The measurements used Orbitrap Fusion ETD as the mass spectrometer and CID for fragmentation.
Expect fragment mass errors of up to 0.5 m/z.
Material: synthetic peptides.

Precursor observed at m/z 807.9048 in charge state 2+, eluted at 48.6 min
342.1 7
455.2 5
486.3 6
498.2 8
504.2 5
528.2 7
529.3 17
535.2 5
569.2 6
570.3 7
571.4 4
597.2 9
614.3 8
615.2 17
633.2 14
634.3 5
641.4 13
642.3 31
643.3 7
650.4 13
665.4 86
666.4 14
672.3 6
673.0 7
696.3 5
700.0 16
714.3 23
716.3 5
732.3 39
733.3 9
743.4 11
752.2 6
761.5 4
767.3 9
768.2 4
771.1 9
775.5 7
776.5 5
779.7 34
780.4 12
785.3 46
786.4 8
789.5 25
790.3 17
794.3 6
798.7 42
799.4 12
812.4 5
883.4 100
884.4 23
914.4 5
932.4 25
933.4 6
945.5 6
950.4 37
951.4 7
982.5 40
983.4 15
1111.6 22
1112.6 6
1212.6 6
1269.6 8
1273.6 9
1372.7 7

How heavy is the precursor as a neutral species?
The m/z less the proton mass (1.00728), all multiplied by 2, is 1613.795 Da.

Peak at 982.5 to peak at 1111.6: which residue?
The separation is 129.1, consistent with glutamate (E) at residue mass 129.0.

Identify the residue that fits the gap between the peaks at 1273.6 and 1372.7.
The peaks are 99.1 apart, matching valine (V) with residue mass 99.1.

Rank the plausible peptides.
TDEGTEVAFPLLVSH (99%)

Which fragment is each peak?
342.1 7 y3
455.2 5 y4
486.3 6 b5-H2O
498.2 8 ?
504.2 5 b5
528.2 7 ?
529.3 17 ?
535.2 5 ?
569.2 6 ?
570.3 7 ?
571.4 4 ?
597.2 9 ?
614.3 8 ?
615.2 17 b6-H2O
633.2 14 b6
634.3 5 b6 13C
641.4 13 ?
642.3 31 ?
643.3 7 ?
650.4 13 ?
665.4 86 y6
666.4 14 y6 13C
672.3 6 ?
673.0 7 ?
696.3 5 ?
700.0 16 y13(2+)
714.3 23 b7-H2O
716.3 5 ?
732.3 39 b7
733.3 9 b7 13C
743.4 11 ?
752.2 6 ?
761.5 4 ?
767.3 9 ?
768.2 4 ?
771.1 9 ?
775.5 7 ?
776.5 5 ?
779.7 34 ?
780.4 12 ?
785.3 46 b8-H2O
786.4 8 b8-H2O 13C
789.5 25 ?
790.3 17 ?
794.3 6 ?
798.7 42 precursor-H2O(2+)
799.4 12 ?
812.4 5 y7
883.4 100 y8
884.4 23 y8 13C
914.4 5 ?
932.4 25 b9-H2O
933.4 6 ?
945.5 6 ?
950.4 37 b9
951.4 7 b9 13C
982.5 40 y9
983.4 15 y9 13C
1111.6 22 y10
1112.6 6 y10 13C
1212.6 6 y11
1269.6 8 y12
1273.6 9 b12
1372.7 7 b13

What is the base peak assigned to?
m/z 883.4, ion y8, the last 8 residues (AFPLLVSH), charge 1+.

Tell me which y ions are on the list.
y3, y4, y6, y7, y8, y9, y10, y11, y12 and y13.

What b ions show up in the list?
b5, b6, b7, b9, b12 and b13.

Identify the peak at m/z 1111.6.
m/z 1111.6 is assigned as y10, that is, the last 10 residues (EVAFPLLVSH), charge 1+.